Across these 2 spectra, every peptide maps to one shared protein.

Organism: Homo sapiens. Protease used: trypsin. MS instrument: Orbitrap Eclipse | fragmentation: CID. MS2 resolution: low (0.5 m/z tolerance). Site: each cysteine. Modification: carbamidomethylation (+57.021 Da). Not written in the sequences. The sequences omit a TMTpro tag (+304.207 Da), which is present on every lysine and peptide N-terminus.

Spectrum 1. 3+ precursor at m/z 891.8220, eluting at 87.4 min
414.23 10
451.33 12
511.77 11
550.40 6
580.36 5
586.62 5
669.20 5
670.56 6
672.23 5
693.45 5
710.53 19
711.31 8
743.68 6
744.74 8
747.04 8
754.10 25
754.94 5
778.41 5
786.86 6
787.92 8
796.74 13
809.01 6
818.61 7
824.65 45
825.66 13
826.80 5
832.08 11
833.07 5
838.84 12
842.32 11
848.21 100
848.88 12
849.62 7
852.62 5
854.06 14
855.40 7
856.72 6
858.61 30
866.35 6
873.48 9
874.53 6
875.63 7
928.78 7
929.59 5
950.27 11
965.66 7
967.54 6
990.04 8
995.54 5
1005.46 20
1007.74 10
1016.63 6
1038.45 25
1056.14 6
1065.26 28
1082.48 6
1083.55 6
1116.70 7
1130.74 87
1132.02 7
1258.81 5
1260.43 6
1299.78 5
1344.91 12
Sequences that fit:
* KVADALTNAVAHVDDMPNAL 99%
Ion assignments: 414.23 [y(4)], 511.77 [b(4)^2], 710.53 [b(15)^3], 747.04 [b(9)^2], 754.10 [b(16)^3], 796.74 [b(10)^2], 824.65 [b(18)^3], 832.08 [b(11)^2], 848.21 [b(19)^3], 950.27 [b(13)^2], 1007.74 [b(14)^2], 1065.26 [b(15)^2], 1082.48 [y(10)], 1130.74 [b(16)^2]

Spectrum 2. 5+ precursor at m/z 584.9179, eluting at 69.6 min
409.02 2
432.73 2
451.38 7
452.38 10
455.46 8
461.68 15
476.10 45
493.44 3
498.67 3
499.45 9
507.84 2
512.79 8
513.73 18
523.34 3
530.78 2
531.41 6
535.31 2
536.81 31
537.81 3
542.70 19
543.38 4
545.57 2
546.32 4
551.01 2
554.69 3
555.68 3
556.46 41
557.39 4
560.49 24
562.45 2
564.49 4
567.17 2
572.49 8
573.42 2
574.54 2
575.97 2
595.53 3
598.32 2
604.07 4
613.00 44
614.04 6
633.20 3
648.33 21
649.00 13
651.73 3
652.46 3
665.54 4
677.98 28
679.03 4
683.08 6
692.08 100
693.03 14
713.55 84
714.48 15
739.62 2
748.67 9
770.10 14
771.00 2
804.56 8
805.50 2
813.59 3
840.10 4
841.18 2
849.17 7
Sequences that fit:
* AVAHVDDMPNALSALSDLHAHK 99%
Ion assignments: 451.38 [y(1)], 455.46 [y(5)^2], 499.45 [y(11)^3], 546.32 [b(3)], 556.46 [y(7)^2], 613.00 [y(8)^2], 648.33 [y(9)^2], 677.98 [b(10)^2], 692.08 [y(10)^2], 713.55 [b(11)^2], 748.67 [y(11)^2], 770.10 [b(12)^2]

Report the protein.
Hemoglobin subunit alpha (HBA1, P69905).

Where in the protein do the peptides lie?
KVADALTNAVAHVDDMPNAL (62-81), AVAHVDDMPNALSALSDLHAHK (70-91).

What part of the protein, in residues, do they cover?
30 of 142 residues covered (21%).